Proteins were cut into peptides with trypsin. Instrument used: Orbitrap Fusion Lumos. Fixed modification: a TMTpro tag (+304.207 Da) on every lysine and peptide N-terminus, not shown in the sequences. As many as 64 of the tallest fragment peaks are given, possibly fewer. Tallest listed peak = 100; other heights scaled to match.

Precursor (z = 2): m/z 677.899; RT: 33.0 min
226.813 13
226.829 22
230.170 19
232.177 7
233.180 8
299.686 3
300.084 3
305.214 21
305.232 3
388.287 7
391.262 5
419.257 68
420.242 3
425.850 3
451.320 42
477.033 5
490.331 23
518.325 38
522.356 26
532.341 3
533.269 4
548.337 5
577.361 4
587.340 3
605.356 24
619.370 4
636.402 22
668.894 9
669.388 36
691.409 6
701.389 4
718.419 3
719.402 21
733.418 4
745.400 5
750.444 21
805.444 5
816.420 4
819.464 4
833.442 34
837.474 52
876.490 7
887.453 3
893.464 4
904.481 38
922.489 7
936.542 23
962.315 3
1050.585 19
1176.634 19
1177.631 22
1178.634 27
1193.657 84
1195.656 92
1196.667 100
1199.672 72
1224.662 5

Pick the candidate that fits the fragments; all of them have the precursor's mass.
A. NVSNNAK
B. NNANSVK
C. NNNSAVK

(A)
b and y ions that find a matching peak: 12 for A, 4 for B and 4 for C.

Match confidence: very high, 99%
Fragment matches:
305.214  cleaved tag
391.262  a1
419.257  b1
451.320  y1
490.331  a2
518.325  b2
522.356  y2
577.361  a3
605.356  b3
619.370  y3-NH3
636.402  y3
668.894  parent-H2O^2
669.388  parent-NH3^2
691.409  a4
701.389  b4-H2O
719.402  b4
733.418  y4-NH3
750.444  y4
805.444  a5
816.420  b5-NH3
819.464  y5-H2O
833.442  b5
837.474  y5
876.490  a6
887.453  b6-NH3
904.481  b6
936.542  y6